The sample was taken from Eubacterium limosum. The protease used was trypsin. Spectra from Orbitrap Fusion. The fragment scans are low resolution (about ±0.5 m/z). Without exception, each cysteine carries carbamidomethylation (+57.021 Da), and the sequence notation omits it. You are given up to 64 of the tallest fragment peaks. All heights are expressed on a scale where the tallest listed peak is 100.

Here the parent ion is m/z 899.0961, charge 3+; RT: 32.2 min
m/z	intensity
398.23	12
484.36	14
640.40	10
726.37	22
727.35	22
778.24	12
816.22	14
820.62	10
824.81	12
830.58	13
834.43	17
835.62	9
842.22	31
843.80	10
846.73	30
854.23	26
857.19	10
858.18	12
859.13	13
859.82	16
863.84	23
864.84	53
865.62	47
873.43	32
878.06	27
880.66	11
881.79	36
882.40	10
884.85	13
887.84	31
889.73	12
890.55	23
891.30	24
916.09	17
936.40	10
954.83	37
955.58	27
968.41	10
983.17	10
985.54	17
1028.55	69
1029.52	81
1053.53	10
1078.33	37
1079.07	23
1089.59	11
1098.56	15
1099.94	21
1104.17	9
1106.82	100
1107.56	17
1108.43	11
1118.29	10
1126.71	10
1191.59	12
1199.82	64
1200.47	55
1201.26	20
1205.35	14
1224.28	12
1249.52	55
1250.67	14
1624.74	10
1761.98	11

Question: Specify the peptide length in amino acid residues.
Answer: Its length is 25 residues.

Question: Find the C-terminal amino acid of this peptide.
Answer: Arginine, i.e. R.

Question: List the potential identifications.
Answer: TPVGEGVFIENFGLEGDAHGGNWHR (99%)

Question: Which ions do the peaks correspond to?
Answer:
* 726.37 = y6
* 954.83 = y17^2+
* 1028.55 = y18^2+
* 1078.33 = y19^2+
* 1199.82 = y22^2+
* 1249.52 = y23^2+
* 484.36 = b5
* 640.40 = b7
* 1029.52 = b10
* 1761.98 = b17
* 881.79 = b17^2+
* 985.54 = b19^2+
* 1099.94 = b22^2+
* 1089.59 = y10-17
* 889.73 = y16-18^2+
* 1126.71 = b11-17
* 1106.82 = y20^2+ or y10